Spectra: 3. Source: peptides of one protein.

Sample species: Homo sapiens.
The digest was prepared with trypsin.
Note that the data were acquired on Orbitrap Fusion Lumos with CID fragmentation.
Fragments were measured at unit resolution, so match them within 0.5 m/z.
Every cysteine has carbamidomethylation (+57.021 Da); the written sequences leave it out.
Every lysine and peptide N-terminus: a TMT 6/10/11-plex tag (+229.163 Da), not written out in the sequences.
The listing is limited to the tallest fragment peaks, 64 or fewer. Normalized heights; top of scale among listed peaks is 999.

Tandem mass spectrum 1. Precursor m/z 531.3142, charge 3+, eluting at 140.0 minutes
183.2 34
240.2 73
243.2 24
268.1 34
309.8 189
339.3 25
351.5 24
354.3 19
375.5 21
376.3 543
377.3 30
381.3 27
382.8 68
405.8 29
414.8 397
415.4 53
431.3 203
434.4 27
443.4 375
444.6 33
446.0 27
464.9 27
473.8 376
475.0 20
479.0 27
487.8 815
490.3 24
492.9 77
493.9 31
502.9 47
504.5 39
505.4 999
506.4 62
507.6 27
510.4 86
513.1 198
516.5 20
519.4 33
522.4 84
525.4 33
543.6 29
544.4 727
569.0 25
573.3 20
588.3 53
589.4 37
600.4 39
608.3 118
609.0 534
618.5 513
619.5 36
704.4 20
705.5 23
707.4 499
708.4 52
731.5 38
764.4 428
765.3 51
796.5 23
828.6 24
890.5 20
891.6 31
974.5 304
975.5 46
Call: CFAVGPIIEK, 0.99
Fragment matches: y3++ at 309.8; y1 at 376.3; y1 iso1 at 377.3; b5++ at 382.8; y5++ at 414.8; b6++ at 431.3; y6++ at 443.4; b7++ at 487.8; y7++ at 492.9; y2 at 505.4; y2 iso1 at 506.4; b8++ at 544.4; b3 at 608.3; b9++ at 609.0; y3 at 618.5; y3 iso1 at 619.5; b4 at 707.4; b4 iso1 at 708.4; y4 at 731.5; b5 at 764.4; b5 iso1 at 765.3; y5 at 828.6; b7 at 974.5; b7 iso1 at 975.5

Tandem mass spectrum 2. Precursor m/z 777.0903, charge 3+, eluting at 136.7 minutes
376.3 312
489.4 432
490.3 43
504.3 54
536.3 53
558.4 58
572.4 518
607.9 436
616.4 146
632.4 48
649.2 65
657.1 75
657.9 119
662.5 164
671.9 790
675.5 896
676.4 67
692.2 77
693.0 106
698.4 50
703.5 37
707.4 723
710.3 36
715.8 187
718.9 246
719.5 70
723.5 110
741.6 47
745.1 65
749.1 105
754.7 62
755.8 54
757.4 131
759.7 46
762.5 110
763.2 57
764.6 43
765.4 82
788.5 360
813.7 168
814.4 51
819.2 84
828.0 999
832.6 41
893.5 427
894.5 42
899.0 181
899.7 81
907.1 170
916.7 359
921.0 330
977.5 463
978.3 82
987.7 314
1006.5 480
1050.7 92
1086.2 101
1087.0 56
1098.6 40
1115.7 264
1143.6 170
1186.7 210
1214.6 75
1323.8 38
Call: PYCNEIHAQAQLWLK, 0.99
Fragment matches: y1 at 376.3; y2 at 489.4; y7++ at 558.4; b7++ at 572.4; b8++ at 607.9; b3-H2O at 632.4; y9++ at 662.5; b9++ at 671.9; y3 at 675.5; y3 iso1 at 676.4; b10-H2O++ at 698.4; b10++ at 707.4; y10++ at 718.9; b11-H2O++ at 762.5; y4 at 788.5; b12-H2O++ at 819.2; b12++ at 828.0; b5 at 893.5; b5 iso1 at 894.5; y5 at 916.7; b13++ or y13++ at 921.0; b14++ at 977.5; y6 at 987.7; b6 at 1006.5; y7 at 1115.7; b7 at 1143.6; y8 at 1186.7; b8 at 1214.6; y9 at 1323.8

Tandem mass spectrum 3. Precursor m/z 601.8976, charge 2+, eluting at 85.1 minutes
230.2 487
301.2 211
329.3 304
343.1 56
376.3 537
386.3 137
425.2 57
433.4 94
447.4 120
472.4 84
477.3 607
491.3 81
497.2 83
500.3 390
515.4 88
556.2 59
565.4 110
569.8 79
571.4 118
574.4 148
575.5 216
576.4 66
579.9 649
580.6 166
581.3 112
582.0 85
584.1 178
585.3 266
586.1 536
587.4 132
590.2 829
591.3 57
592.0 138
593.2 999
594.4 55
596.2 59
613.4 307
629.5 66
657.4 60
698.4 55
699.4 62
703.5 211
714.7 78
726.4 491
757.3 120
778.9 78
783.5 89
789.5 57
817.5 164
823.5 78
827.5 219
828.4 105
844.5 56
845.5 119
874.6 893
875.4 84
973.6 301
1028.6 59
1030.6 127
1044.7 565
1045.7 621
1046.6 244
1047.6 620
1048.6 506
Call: VGNLITK, 0.99
Fragment matches: a1 at 301.2; b1 at 329.3; y1 at 376.3; b2 at 386.3; a3 at 472.4; y2 at 477.3; b3 at 500.3; prec-H2O++ at 593.2; b4-NH3 at 596.2; b4 at 613.4; a5 at 698.4; y4 at 703.5; b5 at 726.4; y5 at 817.5; b6 at 827.5; b6 iso1 at 828.4; y6 at 874.6; y6 iso1 at 875.4

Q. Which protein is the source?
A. E3 ubiquitin-protein ligase UBR4 (UBR4, Q5T4S7).